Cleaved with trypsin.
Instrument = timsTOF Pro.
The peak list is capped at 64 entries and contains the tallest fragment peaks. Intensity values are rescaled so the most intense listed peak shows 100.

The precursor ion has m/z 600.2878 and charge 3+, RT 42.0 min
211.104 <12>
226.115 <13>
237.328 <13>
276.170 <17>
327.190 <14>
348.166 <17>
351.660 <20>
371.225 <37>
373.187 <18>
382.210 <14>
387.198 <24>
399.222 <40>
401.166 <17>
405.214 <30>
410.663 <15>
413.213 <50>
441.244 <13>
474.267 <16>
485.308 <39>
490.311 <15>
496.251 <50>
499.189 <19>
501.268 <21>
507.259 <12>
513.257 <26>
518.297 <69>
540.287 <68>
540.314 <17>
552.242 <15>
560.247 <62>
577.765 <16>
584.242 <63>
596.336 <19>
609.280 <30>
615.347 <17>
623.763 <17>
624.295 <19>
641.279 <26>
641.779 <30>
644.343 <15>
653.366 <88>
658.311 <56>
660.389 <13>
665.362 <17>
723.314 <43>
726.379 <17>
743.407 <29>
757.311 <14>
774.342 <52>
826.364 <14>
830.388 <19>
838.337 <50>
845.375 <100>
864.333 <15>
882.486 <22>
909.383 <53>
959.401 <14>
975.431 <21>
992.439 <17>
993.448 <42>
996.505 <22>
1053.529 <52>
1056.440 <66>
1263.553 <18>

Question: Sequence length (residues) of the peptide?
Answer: It contains 14 residues.

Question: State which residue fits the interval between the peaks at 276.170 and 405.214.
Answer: The gap equals 129.044 and corresponds to glutamate (E), which has a residue mass of 129.043.

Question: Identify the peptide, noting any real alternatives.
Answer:
#1 FKELPQFADYM(ox)HEK (confidence 0.99)

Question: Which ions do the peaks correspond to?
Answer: 413.21 (y3) | 560.25 (y4) | 723.31 (y5) | 838.34 (y6) | 909.38 (y7) | 1056.44 (y8) | 641.28 (y10²⁺) | 276.17 (b2) | 405.21 (b3) | 518.30 (b4) | 615.35 (b5) | 743.41 (b6) | 496.25 (y4-CH4SO) | 774.34 (y6-CH4SO) | 410.66 (y6-H2O²⁺) | 845.38 (y7-CH4SO) | 992.44 (y8-CH4SO) | 584.24 (y9-NH3²⁺) | 1263.55 (y10-H2O) | 609.28 (y10-CH4SO²⁺) | 387.20 (b3-H2O) | 501.27 (b4-NH3) | 726.38 (b6-NH3) | 371.23 (int KEL) | 373.19 (int PQF) | 641.78 (y10²⁺ M+1)